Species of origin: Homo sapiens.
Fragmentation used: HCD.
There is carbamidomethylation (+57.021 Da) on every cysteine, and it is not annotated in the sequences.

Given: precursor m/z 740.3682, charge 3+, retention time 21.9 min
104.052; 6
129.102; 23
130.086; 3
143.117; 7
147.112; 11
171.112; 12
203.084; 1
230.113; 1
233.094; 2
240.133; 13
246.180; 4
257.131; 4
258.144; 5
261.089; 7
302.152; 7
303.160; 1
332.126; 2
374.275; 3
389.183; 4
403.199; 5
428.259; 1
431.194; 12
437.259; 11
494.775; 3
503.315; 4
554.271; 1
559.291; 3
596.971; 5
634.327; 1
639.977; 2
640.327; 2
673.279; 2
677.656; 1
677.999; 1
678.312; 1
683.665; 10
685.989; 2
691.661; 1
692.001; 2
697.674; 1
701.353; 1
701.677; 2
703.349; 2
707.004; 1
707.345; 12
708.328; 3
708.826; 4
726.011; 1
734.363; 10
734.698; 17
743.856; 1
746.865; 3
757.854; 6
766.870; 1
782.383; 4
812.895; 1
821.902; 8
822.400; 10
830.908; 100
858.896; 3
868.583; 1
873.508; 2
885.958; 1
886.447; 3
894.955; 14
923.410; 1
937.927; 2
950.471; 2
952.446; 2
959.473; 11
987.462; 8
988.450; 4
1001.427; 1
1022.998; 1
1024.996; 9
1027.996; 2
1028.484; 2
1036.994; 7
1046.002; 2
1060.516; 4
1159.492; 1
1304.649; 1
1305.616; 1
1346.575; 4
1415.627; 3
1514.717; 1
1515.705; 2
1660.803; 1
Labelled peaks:
| m/z | ion |
|---|---|
| 147.112 | y1 +K |
| 246.180 | y2 +V |
| 374.275 | y3 +K |
| 503.315 | y4 +E |
| 873.508 | y7 +VRD |
| 437.259 | y7^2 |
| 494.775 | y8^2 +D |
| 1304.649 | y11 +NSD |
| 703.349 | y12^2 +T |
| 746.865 | y13^2 +S |
| 782.383 | y14^2 +A |
| 1660.803 | y15 +P |
| 830.908 | y15^2 |
| 894.955 | y16^2 +K |
| 959.473 | y17^2 +E |
| 1024.996 | y18^2 +M |
| 683.665 | y18^3 |
| 1060.516 | y19^2 +A |
| 707.345 | y19^3 |
| 171.112 | b2 +VA |
| 302.152 | b3 +M |
| 431.194 | b4 +E |
| 559.291 | b5 +K |
| 1346.575 | b13 |
| 858.896 | b16^2 +VRD |
| 923.410 | b17^2 +E |
| 987.462 | b18^2 +K |
| 1036.994 | b19^2 +V |
| 129.102 | y1-H2O |
| 130.086 | y1-NH3 |
| 428.259 | y7-H2O^2 |
| 821.902 | y15-H2O^2 |
| 822.400 | y15-NH3^2 |
| 885.958 | y16-H2O^2 |
| 886.447 | y16-NH3^2 |
| 950.471 | y17-H2O^2 |
| 1027.996 | b19-H2O^2 |
| 1028.484 | b19-NH3^2 |
| 143.117 | a2 |
| 403.199 | a4 |
| 734.363 | precursor-H2O^3 |
| 734.698 | precursor-NH3^3 |
| 203.084 | internal-AM |
| 233.094 | internal-ME-CO |
| 240.133 | internal-EK-H2O |
| 258.144 | internal-EK |
| 261.089 | internal-ME |
| 332.126 | internal-AME |
| 389.183 | internal-MEK |
| 104.052 | imm. M |
Potential peptides:
  VAMEKPASTNSDDVRDEKVK (confidence 0.99)
Mods: none
Elemental formula: C91H155N27O35S
Explained intensity: 85%
Cleavages seen: 15 of 19
Protein's organism: Homo sapiens
Precursor neutral mass: 2218.083 Da
Residues the ladder does not order: N10-D12, V14-D16